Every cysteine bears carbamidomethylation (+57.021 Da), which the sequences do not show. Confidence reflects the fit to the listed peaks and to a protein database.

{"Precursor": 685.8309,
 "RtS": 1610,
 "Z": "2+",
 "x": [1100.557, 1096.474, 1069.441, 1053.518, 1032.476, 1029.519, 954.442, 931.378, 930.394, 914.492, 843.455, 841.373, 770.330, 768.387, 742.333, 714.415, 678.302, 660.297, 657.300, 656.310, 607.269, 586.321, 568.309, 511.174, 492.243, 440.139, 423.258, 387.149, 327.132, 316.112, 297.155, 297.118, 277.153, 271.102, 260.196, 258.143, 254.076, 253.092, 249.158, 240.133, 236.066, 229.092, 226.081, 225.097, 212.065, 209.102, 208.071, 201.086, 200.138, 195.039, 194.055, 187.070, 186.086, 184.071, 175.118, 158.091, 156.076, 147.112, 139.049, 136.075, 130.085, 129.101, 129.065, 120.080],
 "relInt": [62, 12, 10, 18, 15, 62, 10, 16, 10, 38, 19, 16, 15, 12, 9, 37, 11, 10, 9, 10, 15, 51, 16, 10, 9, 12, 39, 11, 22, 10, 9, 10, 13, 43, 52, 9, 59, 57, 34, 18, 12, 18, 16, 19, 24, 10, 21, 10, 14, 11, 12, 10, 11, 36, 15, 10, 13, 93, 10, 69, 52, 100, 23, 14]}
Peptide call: (ac)-NNADAEKYYLK (prob. 0.55); else none of these (prob. 0.45)
Observed mass: 1369.647 Da
Peak annotations: 147.112 = y1, 260.196 = y2, 423.258 = y3, 586.321 = y4, 714.415 = y5, 843.455 = y6, 914.492 = y7, 1029.519 = y8, 1100.557 = y9, 271.102 = b2, 129.101 = y1-H2O, 130.085 = y1-NH3, 568.309 = y4-H2O, 253.092 = b2-H2O, 254.076 = b2-NH3, 440.139 = b4-NH3, 511.174 = b5-NH3, 930.394 = b8-H2O, 931.378 = b8-NH3, 129.065 = a1, 158.091 = int. NA-CO, 186.086 = int. NA, 187.070 = int. AD, 201.086 = int. AE, 240.133 = int. EK-H2O, 249.158 = int. YL-CO, 258.143 = int. EK, 277.153 = int. YL, 316.112 = int. DAE, 327.132 = int. YY, 387.149 = int. ADAE, 492.243 = int. AEKY, 136.075 = imm. Y

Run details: The sample was obtained from Flavobacterium johnsoniae UW101. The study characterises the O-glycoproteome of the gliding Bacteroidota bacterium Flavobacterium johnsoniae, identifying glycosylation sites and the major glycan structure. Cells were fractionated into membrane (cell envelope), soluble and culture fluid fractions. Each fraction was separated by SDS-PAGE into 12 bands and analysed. Sample details: strain: UW101; material: soluble fraction; extract: SDS-PAGE gel bands, trypsin digest. The peptides result from digestion with trypsin. Tandem mass spectra were obtained on Orbitrap Fusion Lumos.